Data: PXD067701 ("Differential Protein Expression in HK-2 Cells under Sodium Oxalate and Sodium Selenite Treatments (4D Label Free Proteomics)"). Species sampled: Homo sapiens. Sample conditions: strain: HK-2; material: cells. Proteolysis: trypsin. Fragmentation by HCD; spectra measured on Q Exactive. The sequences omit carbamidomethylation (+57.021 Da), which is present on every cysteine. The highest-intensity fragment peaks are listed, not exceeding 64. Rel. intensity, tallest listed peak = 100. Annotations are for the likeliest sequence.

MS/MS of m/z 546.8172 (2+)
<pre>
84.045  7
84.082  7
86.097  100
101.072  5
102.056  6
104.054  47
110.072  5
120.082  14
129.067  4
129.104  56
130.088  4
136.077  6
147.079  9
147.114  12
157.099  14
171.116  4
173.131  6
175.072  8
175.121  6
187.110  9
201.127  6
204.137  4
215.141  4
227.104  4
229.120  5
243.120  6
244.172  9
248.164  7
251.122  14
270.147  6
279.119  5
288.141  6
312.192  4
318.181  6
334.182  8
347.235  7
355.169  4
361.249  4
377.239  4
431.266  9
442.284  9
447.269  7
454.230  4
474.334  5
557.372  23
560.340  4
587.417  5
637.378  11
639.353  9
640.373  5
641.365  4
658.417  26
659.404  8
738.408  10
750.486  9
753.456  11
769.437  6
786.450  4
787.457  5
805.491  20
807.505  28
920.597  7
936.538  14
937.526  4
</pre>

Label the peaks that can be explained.
y1 = 147.114, y3 = 347.235, y5 = 557.372, y6 = 658.417, y7 = 805.491, y8 = 936.538, b2 = 157.099, b3 = 288.141, y1-NH3 = 130.088, a2 = 129.104, TV-CO internal = 173.131, TV internal = 201.127, LT internal = 215.141, MF internal = 279.119, K-NH3 immonium = 84.082, L/I immonium = 86.097, M immonium = 104.054, F immonium = 120.082

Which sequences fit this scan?
1. GVMFTPLTVK, high, 99%

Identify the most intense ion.
The peak at m/z 86.097 is the ion L/I immonium, which here means the immonium ion of leucine or isoleucine.

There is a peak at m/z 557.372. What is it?
m/z 557.372 represents y5, namely the last 5 residues (PLTVK), charge 1+.

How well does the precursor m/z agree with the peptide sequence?
+13.7 ppm, based on a calculated m/z of 546.8097.

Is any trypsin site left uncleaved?
There are none.